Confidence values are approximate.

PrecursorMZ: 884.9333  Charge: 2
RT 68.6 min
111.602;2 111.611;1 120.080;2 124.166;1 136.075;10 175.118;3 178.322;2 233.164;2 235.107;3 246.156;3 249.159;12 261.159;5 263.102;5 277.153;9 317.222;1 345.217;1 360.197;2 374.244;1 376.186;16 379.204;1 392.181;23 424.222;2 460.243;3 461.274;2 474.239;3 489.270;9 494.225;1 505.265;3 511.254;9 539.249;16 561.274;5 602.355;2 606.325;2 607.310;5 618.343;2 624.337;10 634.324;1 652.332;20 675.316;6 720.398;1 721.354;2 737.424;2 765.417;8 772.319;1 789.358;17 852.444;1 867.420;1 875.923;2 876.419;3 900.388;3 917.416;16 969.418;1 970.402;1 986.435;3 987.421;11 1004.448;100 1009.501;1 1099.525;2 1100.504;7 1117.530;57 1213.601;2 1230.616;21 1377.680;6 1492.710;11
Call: YLDFLISQNNSNNAR 0.99
Formula: C76H117N23O26; Theoretical neutral mass: 1767.8540 Da; Precursor error: -1.1 ppm; Explained intensity: 92%; Cleavages seen: 13 of 14; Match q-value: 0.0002; Neutral mass: 1767.852 Da; Order not shown by the fragments: Y1-L2
Fragment ions:
111.602;2(?) 111.611;1(?) 120.080;2(imm F) 124.166;1(?) 136.075;10(imm Y) 175.118;3(y1) 178.322;2(?) 233.164;2(internal-FL-CO) 235.107;3(internal-DF-CO) 246.156;3(y2) 249.159;12(a2) 261.159;5(internal-FL) 263.102;5(internal-DF) 277.153;9(b2) 317.222;1(?) 345.217;1(?) 360.197;2(y3) 374.244;1(internal-FLI) 376.186;16(internal-LDF) 379.204;1(?) 392.181;23(b3) 424.222;2(?) 460.243;3(?) 461.274;2(internal-FLIS) 474.239;3(y4) 489.270;9(internal-LDFL) 494.225;1(?) 505.265;3(?) 511.254;9(a4) 539.249;16(b4) 561.274;5(y5) 602.355;2(?) 606.325;2(?) 607.310;5(?) 618.343;2(?) 624.337;10(a5) 634.324;1(b5-H2O) 652.332;20(b5) 675.316;6(y6) 720.398;1(?) 721.354;2(?) 737.424;2(a6) 765.417;8(b6) 772.319;1(?) 789.358;17(y7) 852.444;1(b7) 867.420;1(?) 875.923;2(precursor-H2O^2+) 876.419;3(precursor-NH3^2+) 900.388;3(y8-NH3) 917.416;16(y8) 969.418;1(?) 970.402;1(?) 986.435;3(y9-H2O) 987.421;11(y9-NH3) 1004.448;100(y9) 1009.501;1(?) 1099.525;2(y10-H2O) 1100.504;7(y10-NH3) 1117.530;57(y10) 1213.601;2(?) 1230.616;21(y11) 1377.680;6(y12) 1492.710;11(y13)

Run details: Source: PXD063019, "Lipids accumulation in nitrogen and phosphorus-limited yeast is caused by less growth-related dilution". Species in the dataset: Yarrowia lipolytica and Rhodotorula toruloides. Sample details: strain: IFO0880; material: cells; method: label-free data-dependent acquisition, Orbitrap Fusion Lumos. For digestion, trypsin was used. Ion dissociation was performed by HCD.